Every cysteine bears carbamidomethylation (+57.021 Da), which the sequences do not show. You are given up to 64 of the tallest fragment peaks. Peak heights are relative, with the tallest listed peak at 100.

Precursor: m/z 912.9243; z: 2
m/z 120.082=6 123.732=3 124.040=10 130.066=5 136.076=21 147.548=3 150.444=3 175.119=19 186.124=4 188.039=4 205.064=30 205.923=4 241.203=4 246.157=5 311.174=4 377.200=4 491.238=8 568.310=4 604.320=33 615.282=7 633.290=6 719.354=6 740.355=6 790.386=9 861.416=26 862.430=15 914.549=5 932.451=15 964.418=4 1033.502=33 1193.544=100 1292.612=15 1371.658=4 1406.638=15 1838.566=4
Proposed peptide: GM[Oxidation]LTNVCTAAADINMAR - 99%
Modified residues: oxidation on M2
Formula: C72H125N23O26S3
Species: Trypanosoma brucei
Neutral mass: 1823.834 Da
Annotated peaks: 175.119 -> y1, 205.064 -> b2, 246.157 -> y2, 377.200 -> y3, 491.238 -> y4, 568.310 -> b6-CH4SO, 604.320 -> y5, 615.282 -> b6-NH3, 719.354 -> y6, 790.386 -> y7, 861.416 -> y8, 932.451 -> y9, 964.418 -> b9, 1033.502 -> y10, 1193.544 -> y11, 1292.612 -> y12, 1406.638 -> y13

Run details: The origin of the sample is Trypanosoma brucei. Protease: trypsin. The instrument used was Q Exactive. The peak lists were processed by MaxQuant, which moves fragments of known charge to their 1+ m/z.